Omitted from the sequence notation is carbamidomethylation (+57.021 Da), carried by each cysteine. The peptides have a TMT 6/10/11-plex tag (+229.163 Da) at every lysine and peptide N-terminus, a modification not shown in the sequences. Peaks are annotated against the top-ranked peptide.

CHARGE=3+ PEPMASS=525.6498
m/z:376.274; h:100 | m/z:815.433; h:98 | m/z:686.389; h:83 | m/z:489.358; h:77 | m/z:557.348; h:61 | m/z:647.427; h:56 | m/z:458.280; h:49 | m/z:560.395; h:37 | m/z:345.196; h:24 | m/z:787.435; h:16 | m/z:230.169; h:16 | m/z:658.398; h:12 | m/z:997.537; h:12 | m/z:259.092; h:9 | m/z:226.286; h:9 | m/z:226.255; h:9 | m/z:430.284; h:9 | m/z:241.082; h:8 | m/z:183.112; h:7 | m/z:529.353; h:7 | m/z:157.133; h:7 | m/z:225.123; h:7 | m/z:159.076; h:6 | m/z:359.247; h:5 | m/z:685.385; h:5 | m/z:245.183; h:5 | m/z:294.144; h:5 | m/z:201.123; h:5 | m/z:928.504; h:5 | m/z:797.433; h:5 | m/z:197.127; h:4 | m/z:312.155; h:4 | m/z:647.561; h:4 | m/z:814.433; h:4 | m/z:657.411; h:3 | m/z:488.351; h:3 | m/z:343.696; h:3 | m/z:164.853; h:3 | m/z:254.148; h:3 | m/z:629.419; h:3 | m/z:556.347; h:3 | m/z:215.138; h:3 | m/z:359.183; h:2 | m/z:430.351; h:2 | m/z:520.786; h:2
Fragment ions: 159.08 [int SA] | 183.11 [int LS-18] | 201.12 [int LS] | 230.17 [whole tag] | 241.08 [int EE-18] | 245.18 [y2(2+)] | 259.09 [int EE] | 345.20 [b1] | 359.25 [y1-17] | 376.27 [y1] | 430.28 [a2] | 458.28 [b2] | 489.36 [y2] | 529.35 [a3] | 557.35 [b3] | 560.40 [y3] | 629.42 [y4-18] | 647.43 [y4] | 658.40 [a4] | 686.39 [b4] | 787.44 [a5] | 815.43 [b5] | 997.54 [b7-18]
Top hit: DIVEELSALK (99%)
PTMs: only the fixed ones
Error: -3.6 ppm
Bonds covered: 9 of 9
Source protein: Proliferation marker protein Ki-67 (MKI67, P46013)
Protein positions: 2129-2138
Taxon: Homo sapiens

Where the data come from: The sample was obtained from Homo sapiens. Cell pellets lysed in SDT buffer, FASP trypsin digestion, TMT 6-plex labelling, high-pH reverse-phase fractionation, nanoLC C18 separation, Orbitrap data-dependent top10 HCD acquisition in positive mode. Sample conditions: strain: SaOS-2; material: osteosarcoma cells; tmt mix: MST4 overexpression and empty vector control, three replicates each. The digesting enzyme was trypsin. Mass spectrometer Orbitrap Fusion, fragmentation HCD.